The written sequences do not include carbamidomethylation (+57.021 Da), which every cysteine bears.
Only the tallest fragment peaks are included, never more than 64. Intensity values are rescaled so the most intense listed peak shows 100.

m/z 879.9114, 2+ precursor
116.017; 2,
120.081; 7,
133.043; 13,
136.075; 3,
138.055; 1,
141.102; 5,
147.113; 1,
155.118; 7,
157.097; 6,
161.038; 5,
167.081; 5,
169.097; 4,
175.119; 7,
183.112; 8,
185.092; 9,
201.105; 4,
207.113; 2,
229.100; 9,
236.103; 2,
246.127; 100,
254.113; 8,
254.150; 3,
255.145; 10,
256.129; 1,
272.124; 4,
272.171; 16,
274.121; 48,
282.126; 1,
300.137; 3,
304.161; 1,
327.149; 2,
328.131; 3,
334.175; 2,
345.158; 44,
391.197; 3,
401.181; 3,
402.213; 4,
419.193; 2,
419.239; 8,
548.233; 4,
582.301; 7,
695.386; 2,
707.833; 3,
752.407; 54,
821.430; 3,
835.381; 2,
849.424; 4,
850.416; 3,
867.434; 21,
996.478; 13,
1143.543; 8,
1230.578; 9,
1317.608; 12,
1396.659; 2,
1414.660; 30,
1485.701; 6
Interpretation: CLAPSSFEN[Deamidated]GIYFPR - 99%
Modifications: deamidation on N9
Calculated mass: 1757.8083 Da
Precursor mass error: -0.0 ppm
Explained intensity: 88%
Cleavages seen: 13 of 14
Taxon: Mus musculus
Measured neutral mass: 1757.808 Da
Order not shown by the fragments: C1-L2
Fragment ions: {"175.119": "y1", "272.171": "y2", "419.239": "y3", "582.301": "y4", "695.386": "y5", "752.407": "y6", "867.434": "y7", "996.478": "y8", "1143.543": "y9", "1230.578": "y10", "1317.608": "y11", "1414.660": "y12", "707.833": "y12(2+)", "1485.701": "y13", "274.121": "b2", "345.158": "b3", "255.145": "y2-NH3", "402.213": "y3-NH3", "850.416": "y7-NH3", "1396.659": "y12-H2O", "327.149": "b3-H2O", "133.043": "a1", "246.127": "a2", "141.102": "internal-AP-CO", "157.097": "internal-PS-CO", "167.081": "internal-PS-H2O", "169.097": "internal-AP", "185.092": "internal-PS", "254.113": "internal-PSS-H2O", "256.129": "internal-APS", "272.124": "internal-PSS", "334.175": "internal-GIY", "419.193": "internal-PSSF", "548.233": "internal-PSSFE", "120.081": "F immonium", "136.075": "Y immonium"}

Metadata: The material is from Mus musculus. The peptides result from digestion with trypsin. Note that the instrument was Q Exactive.